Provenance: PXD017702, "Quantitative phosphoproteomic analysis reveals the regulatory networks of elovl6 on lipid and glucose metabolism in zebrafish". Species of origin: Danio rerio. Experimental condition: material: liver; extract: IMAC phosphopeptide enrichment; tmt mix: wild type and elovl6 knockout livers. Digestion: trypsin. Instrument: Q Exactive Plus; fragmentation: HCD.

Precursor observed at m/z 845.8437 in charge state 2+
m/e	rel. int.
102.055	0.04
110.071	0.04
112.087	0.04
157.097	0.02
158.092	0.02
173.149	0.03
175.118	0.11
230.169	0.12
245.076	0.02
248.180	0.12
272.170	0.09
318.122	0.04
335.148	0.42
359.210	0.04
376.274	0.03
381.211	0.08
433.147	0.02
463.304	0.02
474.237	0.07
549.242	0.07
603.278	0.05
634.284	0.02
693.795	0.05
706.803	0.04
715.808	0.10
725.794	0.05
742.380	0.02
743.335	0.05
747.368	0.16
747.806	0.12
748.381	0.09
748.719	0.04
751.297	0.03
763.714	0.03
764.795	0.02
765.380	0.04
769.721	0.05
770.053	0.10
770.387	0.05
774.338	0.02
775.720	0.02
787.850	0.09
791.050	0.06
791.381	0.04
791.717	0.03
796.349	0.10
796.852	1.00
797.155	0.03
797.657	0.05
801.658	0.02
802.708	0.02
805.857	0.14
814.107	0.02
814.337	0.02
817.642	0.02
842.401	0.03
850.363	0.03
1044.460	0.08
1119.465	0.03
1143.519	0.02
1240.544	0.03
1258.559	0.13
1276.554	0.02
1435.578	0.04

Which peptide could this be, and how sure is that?
[TMT6plex]-EDEAS[Phospho]VSDVDC[Carbamidomethyl]R (confidence 99%)

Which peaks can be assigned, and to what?
175.118 is y1; 335.148 is y2; 549.242 is y4; 751.297 is y6; 850.363 is y7; 359.210 is b1; 474.237 is b2; 603.278 is b3; 158.092 is y1-NH3; 318.122 is y2-NH3; 433.147 is y3-NH3; 1119.465 is y10-H3PO4; 743.335 is b5-H3PO4; 842.401 is b6-H3PO4; 1044.460 is b8-H3PO4; 1258.559 is b10-H3PO4; 796.852 is prec-H3PO4++; 245.076 is internal DE; 102.055 is imm E; 112.087 is imm R-NH3; 230.169 is intact tag

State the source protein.
Ceramide kinase (cerk, A5WVZ0), residues 462 to 473.

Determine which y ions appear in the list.
y1, y2, y4, y6 and y7.

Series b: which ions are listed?
b1, b2 and b3.